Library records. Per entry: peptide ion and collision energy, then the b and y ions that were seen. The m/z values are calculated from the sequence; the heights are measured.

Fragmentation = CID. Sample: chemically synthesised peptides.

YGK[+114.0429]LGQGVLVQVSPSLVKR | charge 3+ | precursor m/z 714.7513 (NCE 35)
1356.763, 3 (b12)
1257.695, 2 (b11)
1225.763, 4 (y11)
1129.636, 10 (b10)
1112.679, 9 (y10)
1030.568, 10 (b9)
1013.610, 31 (y9)
990.092, 6 (y18^2+)
984.568, 2 (b18^2+)
961.581, 8 (y17^2+)
917.484, 14 (b8)
885.552, 40 (y8)
870.986, 2 (b16^2+)
840.512, 84 (y16^2+)
818.416, 4 (b7)
814.444, 4 (b15^2+)
786.483, 68 (y7)
783.970, 100 (y15^2+)
770.928, 4 (b14^2+)
761.394, 11 (b6)
755.459, 12 (y14^2+)
699.451, 54 (y6)
691.430, 27 (y13^2+)
678.885, 6 (b12^2+)
662.919, 5 (y12^2+)
633.336, 9 (b5)
629.351, 10 (b11^2+)
613.385, 16 (y11^2+)
602.398, 9 (y5)
576.314, 51 (b4)
565.322, 8 (b10^2+)
556.843, 12 (y10^2+)
515.366, 6 (y4)
507.309, 12 (y9^2+)
463.230, 42 (b3)
459.246, 1 (b8^2+)
443.279, 6 (y8^2+)
409.711, 2 (b7^2+)
402.282, 5 (y3)
393.745, 14 (y7^2+)
381.201, 1 (b6^2+)
350.229, 8 (y6^2+)
317.171, 1 (b5^2+)
303.214, 2 (y2)

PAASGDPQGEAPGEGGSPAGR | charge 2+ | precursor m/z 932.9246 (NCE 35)
1633.709, 2 (b19)
1625.715, 3 (y18)
1538.683, 4 (y17)
1481.661, 4 (y16)
1465.619, 6 (b17)
1378.587, 3 (b16)
1366.635, 100 (y15)
1321.566, 2 (b15)
1269.582, 1 (y14)
1264.544, 10 (b14)
1141.523, 17 (y13)
1135.501, 4 (b13)
1084.502, 7 (y12)
1078.480, 1 (b12)
981.427, 31 (b11)
955.459, 38 (y11)
910.390, 25 (b10)
884.422, 83 (y10)
848.880, 8 (y19^2+)
813.361, 7 (y18^2+)
787.369, 6 (y9)
781.348, 5 (b9)
769.845, 2 (y17^2+)
741.334, 1 (y16^2+)
730.348, 3 (y8)
724.326, 9 (b8)
683.821, 8 (y15^2+)
601.305, 20 (y7)
596.267, 3 (b7)
571.265, 2 (y13^2+)
544.284, 2 (y6)
499.215, 47 (b6)
487.262, 3 (y5)
400.230, 8 (y4)
384.188, 2 (b5)

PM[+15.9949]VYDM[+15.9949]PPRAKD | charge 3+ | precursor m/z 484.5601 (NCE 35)
1108.509, 2 (y9)
945.446, 6 (y8)
830.419, 8 (y7)
769.290, 11 (b6)
683.383, 44 (y6)
677.810, 32 (y11^2+)
659.818, 70 (b11^2+)
622.254, 61 (b5)
604.292, 100 (y10^2+)
595.770, 16 (b10^2+)
586.331, 23 (y5)
560.252, 5 (b9^2+)
554.758, 67 (y9^2+)
507.227, 11 (b4)
489.278, 2 (y4)
473.227, 36 (y8^2+)
415.713, 57 (y7^2+)
344.164, 35 (b3)
342.195, 22 (y6^2+)
333.177, 5 (y3)
262.140, 2 (y2)
245.095, 59 (b2)

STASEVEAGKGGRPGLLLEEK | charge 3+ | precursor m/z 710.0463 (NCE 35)
1230.607, 2 (b13)
1111.647, 3 (y10)
1074.506, 1 (b12)
1021.050, 2 (y20^2+)
1017.485, 3 (b11)
991.513, 27 (b20^2+)
970.526, 100 (y19^2+)
960.463, 3 (b10)
935.007, 78 (y18^2+)
926.992, 85 (b19^2+)
898.524, 15 (y8)
891.491, 32 (y17^2+)
862.471, 5 (b18^2+)
832.368, 4 (b9)
826.970, 77 (y16^2+)
805.928, 3 (b17^2+)
801.472, 1 (y7)
777.436, 58 (y15^2+)
775.347, 3 (b8)
749.386, 2 (b16^2+)
744.450, 2 (y6)
704.310, 16 (b7)
692.844, 19 (b15^2+)
677.396, 38 (y13^2+)
664.334, 2 (b14^2+)
648.885, 7 (y12^2+)
631.366, 6 (y5)
615.807, 11 (b13^2+)
584.838, 13 (y11^2+)
575.267, 4 (b6)
556.327, 5 (y10^2+)
518.282, 2 (y4)
509.246, 1 (b11^2+)
476.199, 5 (b5)
449.766, 1 (y8^2+)
405.198, 3 (y3)
347.156, 2 (b4)
316.187, 2 (y5^2+)
276.155, 13 (y2)
260.124, 2 (b3)

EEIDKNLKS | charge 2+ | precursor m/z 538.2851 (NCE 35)
842.425, 60 (b7)
817.478, 80 (y7)
704.394, 60 (y6)
589.367, 100 (y5)
485.764, 80 (b8^2+)
473.764, 40 (y8^2+)
461.272, 40 (y4)
409.243, 60 (y7^2+)
259.092, 40 (b2)
234.145, 40 (y2)
231.140, 40 (y4^2+)

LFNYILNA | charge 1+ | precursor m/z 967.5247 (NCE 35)
878.477, 50 (b7)
854.441, 2 (y7)
764.434, 67 (b6)
707.372, 12 (y6)
651.350, 100 (b5)
593.329, 9 (y5)
538.266, 23 (b4)
375.203, 8 (b3)
317.182, 2 (y3)

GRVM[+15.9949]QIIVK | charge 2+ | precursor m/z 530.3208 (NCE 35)
913.529, 62 (b8)
814.460, 100 (b7)
701.376, 38 (b6)
588.292, 12 (b5)
501.810, 6 (y8^2+)
407.734, 25 (b7^2+)
359.265, 12 (y3)
351.192, 19 (b6^2+)
246.181, 31 (y2)

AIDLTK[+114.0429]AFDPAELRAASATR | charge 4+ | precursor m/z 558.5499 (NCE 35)
1089.557, 2 (b9)
827.462, 2 (b7)
756.425, 1 (b6)
738.384, 5 (y14^2+)
720.718, 1 (y19^3+)
702.865, 6 (y13^2+)
683.024, 100 (y18^3+)
644.681, 5 (y17^3+)
629.331, 19 (y12^2+)
606.987, 6 (y16^3+)
573.304, 9 (y15^3+)
571.817, 35 (y11^2+)
545.282, 11 (b9^2+)
523.291, 2 (y10^2+)
514.287, 3 (b5)
492.592, 2 (y14^3+)
487.773, 4 (y9^2+)
468.913, 4 (y13^3+)
423.251, 2 (y8^2+)
414.235, 1 (b7^2+)
413.239, 2 (b4)
381.547, 19 (y11^3+)
300.155, 2 (b3)
185.128, 3 (b2)

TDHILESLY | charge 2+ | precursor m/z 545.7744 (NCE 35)
909.468, 100 (b8)
796.384, 20 (b7)
737.408, 1 (y6)
709.352, 39 (b6)
624.324, 3 (y5)
580.309, 15 (b5)
511.240, 9 (y4)
467.225, 5 (b4)
455.237, 76 (b8^2+)
437.737, 9 (y7^2+)
398.695, 3 (b7^2+)
382.197, 19 (y3)
354.141, 1 (b3)
295.165, 12 (y2)
182.081, 50 (y1)

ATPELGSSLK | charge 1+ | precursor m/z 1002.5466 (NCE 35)
931.509, 3 (y9)
856.441, 20 (b9)
830.462, 100 (y8)
743.357, 3 (b8)
733.409, 2 (y7)
656.325, 6 (b7)
604.366, 35 (y6)
569.293, 3 (b6)
512.271, 3 (b5)
491.282, 16 (y5)
434.261, 6 (y4)
399.187, 1 (b4)
347.229, 3 (y3)